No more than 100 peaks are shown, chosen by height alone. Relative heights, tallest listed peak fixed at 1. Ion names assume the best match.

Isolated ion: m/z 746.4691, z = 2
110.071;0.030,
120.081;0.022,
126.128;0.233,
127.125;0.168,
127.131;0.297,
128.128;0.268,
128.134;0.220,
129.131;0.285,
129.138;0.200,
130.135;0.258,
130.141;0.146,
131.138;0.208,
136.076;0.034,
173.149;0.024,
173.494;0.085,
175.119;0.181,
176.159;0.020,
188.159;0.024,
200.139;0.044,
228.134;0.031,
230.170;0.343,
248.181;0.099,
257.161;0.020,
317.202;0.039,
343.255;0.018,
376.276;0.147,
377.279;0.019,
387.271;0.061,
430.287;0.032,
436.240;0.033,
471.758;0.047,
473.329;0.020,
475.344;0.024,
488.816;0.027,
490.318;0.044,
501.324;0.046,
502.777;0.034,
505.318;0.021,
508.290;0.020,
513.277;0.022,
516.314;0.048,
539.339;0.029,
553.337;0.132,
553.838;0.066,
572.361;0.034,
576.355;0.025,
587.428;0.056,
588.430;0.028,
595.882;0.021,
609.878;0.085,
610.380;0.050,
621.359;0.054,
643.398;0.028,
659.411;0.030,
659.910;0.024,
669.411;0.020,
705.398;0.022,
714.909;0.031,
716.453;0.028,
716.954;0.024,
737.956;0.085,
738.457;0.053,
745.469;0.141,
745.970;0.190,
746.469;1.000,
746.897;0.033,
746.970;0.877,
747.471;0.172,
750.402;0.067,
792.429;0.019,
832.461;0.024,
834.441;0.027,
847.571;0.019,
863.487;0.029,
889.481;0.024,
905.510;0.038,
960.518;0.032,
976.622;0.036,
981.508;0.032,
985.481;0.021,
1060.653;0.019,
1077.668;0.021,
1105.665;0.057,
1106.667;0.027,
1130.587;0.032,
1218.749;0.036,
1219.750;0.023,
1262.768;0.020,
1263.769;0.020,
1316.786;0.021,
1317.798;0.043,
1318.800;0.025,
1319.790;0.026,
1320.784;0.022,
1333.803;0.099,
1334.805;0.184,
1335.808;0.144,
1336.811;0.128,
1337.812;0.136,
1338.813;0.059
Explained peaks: F immonium (120.081), tag reporter (126.128), tag reporter (127.125), tag reporter (127.131), tag reporter (128.128), tag reporter (128.134), tag reporter (129.131), tag reporter (129.138), tag reporter (130.135), tag reporter (130.141), tag reporter (131.138), y1 (175.119), intact tag (230.170), y2-NH3 (257.161), y3 (387.271), b4++ (488.816), y4 (516.314), b5++ (553.337), b5++ isotope (553.838), b1 (587.428), b6++ (609.878), b6++ isotope (610.380), b7++ (659.411), b7++ isotope (659.910), precursor-NH3++ (737.956), precursor-NH3++ isotope (738.457), precursor++ (746.469), precursor++ isotope (746.970), precursor++ 2nd isotope (747.471), y6 (792.429), y7 (905.510), b4 (976.622), a5 (1077.668), b5 (1105.665), b5 isotope (1106.667), b6 (1218.749), b6 isotope (1219.750)
Peptide: [TMT6plex]-K[TMT6plex]LFEELVR, 99%
Mods: a TMT 6/10/11-plex tag on the N-terminus and a TMT 6/10/11-plex tag on K1; Chemical formula: C64[13C]8H120N14[15N]2O17; Error: +0.7 ppm; Matched intensity: 67%; Bond coverage: 6 of 7; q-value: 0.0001; Source protein: Multifunctional fusion protein (PKM, A0A8D0Y5R0); Position in protein: 999-1006; Precursor neutral mass: 1490.924 Da
Probably co-isolated: [TMT6plex]-SIAAATSALVK[TMT6plex], 2+, precursor 745.47. Ions: y1 (376.276), b2 (430.287), y2 (475.344), b3 (501.324), b4 (572.361), y3 (588.430), b5 (643.398), y9 (1060.653)

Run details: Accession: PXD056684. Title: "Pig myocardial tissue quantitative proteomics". Material from Sus scrofa domesticus was analysed. Sample details: strain: Large White; material: myocardial tissue. The digestion used trypsin. Tandem mass spectra were obtained on Orbitrap Fusion by means of HCD fragmentation.